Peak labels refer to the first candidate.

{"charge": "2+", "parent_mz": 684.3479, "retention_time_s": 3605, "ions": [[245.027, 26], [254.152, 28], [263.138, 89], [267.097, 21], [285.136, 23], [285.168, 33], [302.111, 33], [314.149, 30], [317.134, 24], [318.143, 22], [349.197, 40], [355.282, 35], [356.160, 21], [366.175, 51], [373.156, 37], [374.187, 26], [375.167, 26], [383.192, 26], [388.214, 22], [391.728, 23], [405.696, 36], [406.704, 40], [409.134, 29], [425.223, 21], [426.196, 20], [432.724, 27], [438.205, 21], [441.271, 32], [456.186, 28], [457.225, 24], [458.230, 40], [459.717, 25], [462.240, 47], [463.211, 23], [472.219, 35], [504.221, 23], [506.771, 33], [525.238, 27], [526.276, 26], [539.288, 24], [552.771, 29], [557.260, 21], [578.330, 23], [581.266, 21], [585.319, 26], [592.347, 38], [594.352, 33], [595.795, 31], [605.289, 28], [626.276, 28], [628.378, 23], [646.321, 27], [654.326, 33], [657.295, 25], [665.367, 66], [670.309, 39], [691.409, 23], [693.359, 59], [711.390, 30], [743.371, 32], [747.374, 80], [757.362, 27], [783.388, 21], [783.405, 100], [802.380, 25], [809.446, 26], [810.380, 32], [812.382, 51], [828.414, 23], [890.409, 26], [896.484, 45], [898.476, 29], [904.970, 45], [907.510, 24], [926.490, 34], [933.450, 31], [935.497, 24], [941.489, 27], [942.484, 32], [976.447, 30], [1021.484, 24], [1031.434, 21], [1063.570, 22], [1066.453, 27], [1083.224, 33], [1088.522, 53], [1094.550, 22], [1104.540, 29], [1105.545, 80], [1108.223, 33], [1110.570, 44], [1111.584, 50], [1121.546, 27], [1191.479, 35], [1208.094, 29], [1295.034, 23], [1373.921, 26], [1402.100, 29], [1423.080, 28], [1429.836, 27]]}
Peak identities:
  670.309 y6
  783.405 y7 +L
  896.484 y8 +L
  1110.570 y10 +DV
  373.156 b3 +AWD
  472.219 b4 +V
  1063.570 b9
  383.192 y7-H2O++
Shortlist:
- AWDVLLDHIQSA [0.75]
Observed mass: 1366.681 Da

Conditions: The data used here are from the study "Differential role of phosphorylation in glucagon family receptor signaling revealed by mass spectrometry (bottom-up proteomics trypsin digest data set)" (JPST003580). Taxonomy: Homo sapiens. Sample details: strain: FreeStyle 293-F; material: cells; treatment: vehicle (DMSO); time: 10 min. Proteolytic enzyme: trypsin.